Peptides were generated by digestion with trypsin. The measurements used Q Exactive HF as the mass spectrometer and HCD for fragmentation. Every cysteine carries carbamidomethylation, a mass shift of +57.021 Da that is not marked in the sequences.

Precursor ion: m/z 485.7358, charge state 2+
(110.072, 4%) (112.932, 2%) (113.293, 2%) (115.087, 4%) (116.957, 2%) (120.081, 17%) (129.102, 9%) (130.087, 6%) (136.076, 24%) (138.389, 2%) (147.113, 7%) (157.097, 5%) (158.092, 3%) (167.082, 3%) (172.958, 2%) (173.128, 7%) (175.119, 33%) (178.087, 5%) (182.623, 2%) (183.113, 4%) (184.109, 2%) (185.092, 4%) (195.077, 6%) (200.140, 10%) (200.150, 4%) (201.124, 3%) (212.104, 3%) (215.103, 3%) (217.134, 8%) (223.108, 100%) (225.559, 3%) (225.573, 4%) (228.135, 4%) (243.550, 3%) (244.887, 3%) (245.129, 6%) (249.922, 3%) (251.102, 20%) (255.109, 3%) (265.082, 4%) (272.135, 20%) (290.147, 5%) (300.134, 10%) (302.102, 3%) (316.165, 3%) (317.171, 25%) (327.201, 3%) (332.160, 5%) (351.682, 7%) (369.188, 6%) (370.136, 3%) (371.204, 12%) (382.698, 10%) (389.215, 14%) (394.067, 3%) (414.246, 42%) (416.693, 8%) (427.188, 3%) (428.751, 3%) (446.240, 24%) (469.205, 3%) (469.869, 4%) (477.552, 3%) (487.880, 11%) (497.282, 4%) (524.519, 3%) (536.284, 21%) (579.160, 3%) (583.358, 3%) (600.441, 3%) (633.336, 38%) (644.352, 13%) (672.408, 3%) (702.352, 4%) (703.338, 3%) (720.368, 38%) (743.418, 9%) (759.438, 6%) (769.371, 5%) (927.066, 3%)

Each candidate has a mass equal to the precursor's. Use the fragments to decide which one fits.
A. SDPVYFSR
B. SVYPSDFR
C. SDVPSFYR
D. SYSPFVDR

D (SYSPFVDR). Matched b and y ions stand at 1 for A, 1 for B, 1 for C and 8 for D.

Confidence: almost certain, 99%
Peak identities:
mz,ion
120.08,F immonium
136.08,Y immonium
157.10,SP-CO internal
158.09,y(1)-NH3
167.08,SP-H2O internal
175.12,y(1)
185.09,SP internal
215.10,VD internal
217.13,PF-CO internal
223.11,a(2)
245.13,PF internal
251.10,b(2)
272.14,y(2)-H2O
290.15,y(2)
317.17,y(5)(2+)
332.16,SPF internal
351.68,y(6)-H2O(2+)
371.20,y(3)-H2O
389.22,y(3)
536.28,y(4)
633.34,y(5)
702.35,y(6)-H2O
703.34,y(6)-NH3
720.37,y(6)